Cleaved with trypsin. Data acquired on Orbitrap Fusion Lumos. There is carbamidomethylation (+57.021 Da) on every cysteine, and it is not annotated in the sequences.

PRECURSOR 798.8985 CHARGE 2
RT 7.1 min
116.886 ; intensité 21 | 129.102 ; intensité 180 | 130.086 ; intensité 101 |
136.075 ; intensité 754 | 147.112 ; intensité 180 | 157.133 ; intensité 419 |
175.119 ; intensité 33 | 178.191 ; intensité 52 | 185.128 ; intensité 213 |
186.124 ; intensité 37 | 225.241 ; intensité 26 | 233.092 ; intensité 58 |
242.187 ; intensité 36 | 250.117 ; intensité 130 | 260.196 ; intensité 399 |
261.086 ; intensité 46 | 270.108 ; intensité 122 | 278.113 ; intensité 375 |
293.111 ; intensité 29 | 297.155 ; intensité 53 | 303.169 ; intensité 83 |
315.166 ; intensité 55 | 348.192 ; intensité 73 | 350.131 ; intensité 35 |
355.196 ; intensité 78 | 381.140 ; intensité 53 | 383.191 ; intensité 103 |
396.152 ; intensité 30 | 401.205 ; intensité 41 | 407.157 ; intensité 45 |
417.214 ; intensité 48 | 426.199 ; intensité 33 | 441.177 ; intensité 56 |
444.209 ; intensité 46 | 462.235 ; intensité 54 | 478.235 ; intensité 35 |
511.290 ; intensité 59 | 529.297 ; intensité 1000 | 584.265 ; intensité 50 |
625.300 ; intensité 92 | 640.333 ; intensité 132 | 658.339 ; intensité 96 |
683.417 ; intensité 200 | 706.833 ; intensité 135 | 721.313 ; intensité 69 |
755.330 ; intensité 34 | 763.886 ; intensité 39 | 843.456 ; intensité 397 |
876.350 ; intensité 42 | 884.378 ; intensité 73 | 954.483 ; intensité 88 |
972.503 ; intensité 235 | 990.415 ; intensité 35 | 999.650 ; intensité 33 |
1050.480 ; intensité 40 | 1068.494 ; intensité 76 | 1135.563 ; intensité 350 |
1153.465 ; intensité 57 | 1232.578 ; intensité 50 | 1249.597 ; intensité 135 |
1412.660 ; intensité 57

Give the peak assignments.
[(147.112, "y1 +K"), (260.196, "y2 +L"), (529.297, "y5 +PGD"), (658.339, "y6 +E"), (843.456, "y8 +GK"), (972.503, "y9 +E"), (1135.563, "y10 +Y"), (1249.597, "y11 +N"), (1412.660, "y12 +Y"), (706.833, "y12^2"), (185.128, "b2 +AL"), (348.192, "b3 +Y"), (462.235, "b4 +N"), (625.300, "b5 +Y"), (1068.494, "b9"), (129.102, "y1-H2O"), (130.086, "y1-NH3"), (242.187, "y2-H2O"), (511.290, "y5-H2O"), (640.333, "y6-H2O"), (954.483, "y9-H2O"), (478.235, "y9-NH3^2"), (1232.578, "y11-NH3"), (1050.480, "b9-H2O"), (157.133, "a2"), (186.124, "internal GK"), (250.117, "internal YN-CO"), (270.108, "internal PGD"), (278.113, "internal YN"), (293.111, "internal YE"), (297.155, "internal EGK-H2O"), (315.166, "internal EGK"), (350.131, "internal YEG"), (355.196, "internal KEP"), (383.191, "internal PGDL"), (407.157, "internal NYE"), (441.177, "internal YNY"), (444.209, "internal EGKE"), (136.075, "Imm-Y")]

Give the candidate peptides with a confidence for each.
1. ALYNYEGKEPGDLK	99%

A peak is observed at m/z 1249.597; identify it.
m/z 1249.597: y11, the last 11 residues (NYEGKEPGDLK), charge 1+.

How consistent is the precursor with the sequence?
With a calculated m/z of 798.8988, the error comes to -0.4 ppm.

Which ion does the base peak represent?
m/z 529.297 represents y5, namely the last 5 residues (PGDLK), charge 1+.

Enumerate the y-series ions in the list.
y1, y2, y5, y6, y8, y9, y10, y11 and y12.